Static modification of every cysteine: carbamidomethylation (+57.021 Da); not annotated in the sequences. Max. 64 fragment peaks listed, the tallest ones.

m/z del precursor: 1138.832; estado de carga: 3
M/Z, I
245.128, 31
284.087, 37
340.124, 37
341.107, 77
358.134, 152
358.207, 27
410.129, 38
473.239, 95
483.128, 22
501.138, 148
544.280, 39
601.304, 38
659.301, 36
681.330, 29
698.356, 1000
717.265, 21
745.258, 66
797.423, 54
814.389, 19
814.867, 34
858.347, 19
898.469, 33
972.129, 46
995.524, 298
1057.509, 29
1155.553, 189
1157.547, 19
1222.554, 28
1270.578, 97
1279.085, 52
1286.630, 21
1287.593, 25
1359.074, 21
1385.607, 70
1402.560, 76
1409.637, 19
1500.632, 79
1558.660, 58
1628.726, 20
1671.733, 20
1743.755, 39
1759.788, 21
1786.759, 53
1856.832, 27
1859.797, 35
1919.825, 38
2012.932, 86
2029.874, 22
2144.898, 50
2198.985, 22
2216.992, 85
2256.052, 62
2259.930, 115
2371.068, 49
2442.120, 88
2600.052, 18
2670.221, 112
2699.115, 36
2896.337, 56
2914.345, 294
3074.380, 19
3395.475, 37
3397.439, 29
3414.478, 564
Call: EN[Ammonia-loss]GGCPFLDADKDGVLDKDDDCPTVPGPASNR
ID confidence: 0.70
Observed mass: 3413.474 Da
Fragment matches: y7 698.356, precursor 3414.478, y10 995.524, y27 2914.345, y11 1155.553, b5 501.138, b21 2259.930, y25 2670.221, y12 1270.578, int. PFLD 473.239, y23 2442.120, y19 2012.932, y14 1500.632, b4 341.107, b13 1402.560, y13 1385.607, b7 745.258, y21 2256.052, y27-H2O 2896.337, y8 797.423, b17 1786.759, y24^2 1279.085, b20 2144.898, y22 2371.068, y5 544.280, y16 1743.755, y6 601.304, b3 284.087, int. PFLDAD 659.301, b25-H2O 2699.115, y15^2 814.867, y9 898.469, int. PF 245.128, y7-NH3 681.330, y17 1856.832, b19 2029.874, b5-H2O 483.128, b25^2 1359.074, a7 717.265, b16 1671.733, y15 1628.726, b8 858.347, y28 3074.380, b24-H2O 2600.052

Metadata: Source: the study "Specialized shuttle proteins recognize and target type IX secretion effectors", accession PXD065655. The biological source of the sample is Flavobacterium johnsoniae. The digesting enzyme was trypsin. Spectra from Q Exactive Plus. The peak lists were processed by MaxQuant, which moves fragments of known charge to their 1+ m/z.